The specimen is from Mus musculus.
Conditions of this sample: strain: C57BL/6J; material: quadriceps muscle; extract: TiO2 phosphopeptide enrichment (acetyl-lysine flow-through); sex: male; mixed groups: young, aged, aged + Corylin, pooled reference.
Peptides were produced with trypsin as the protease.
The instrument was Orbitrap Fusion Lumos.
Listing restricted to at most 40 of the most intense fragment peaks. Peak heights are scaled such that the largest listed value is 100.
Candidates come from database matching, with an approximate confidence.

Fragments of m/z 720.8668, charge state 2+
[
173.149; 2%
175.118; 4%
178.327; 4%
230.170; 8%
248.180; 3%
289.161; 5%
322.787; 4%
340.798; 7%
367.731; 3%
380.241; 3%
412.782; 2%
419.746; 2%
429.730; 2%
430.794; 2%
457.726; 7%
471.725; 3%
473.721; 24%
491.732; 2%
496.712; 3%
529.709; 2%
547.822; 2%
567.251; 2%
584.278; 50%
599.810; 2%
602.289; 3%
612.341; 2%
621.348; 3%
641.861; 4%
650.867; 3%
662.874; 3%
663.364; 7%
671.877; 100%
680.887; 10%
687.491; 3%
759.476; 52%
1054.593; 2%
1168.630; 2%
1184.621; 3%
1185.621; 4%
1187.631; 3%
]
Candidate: (+229.16)-GK(+229.16)DPS(+79.97)ENR
Posterior probability: 90%
Mass error: +1.0 ppm | Intensity explained: 64% | Cleavages seen: 3 of 7 | From protein: Band 4.1-like protein 2 (Epb41l2, O70318) | Protein positions: 64-71 | Residues whose order the peaks leave open: G1-D3, P4-E6
Labelled peaks: y1+ +R at 175.118; y2+ +N at 289.161; b3+ +(+229.16)-GK(+229.16)D at 759.476; y5-H3PO4+ at 584.278; b6-H3PO4+ at 1054.593; b7-H3PO4+ at 1168.630; p-H3PO4++ at 671.877; whole tag at 230.170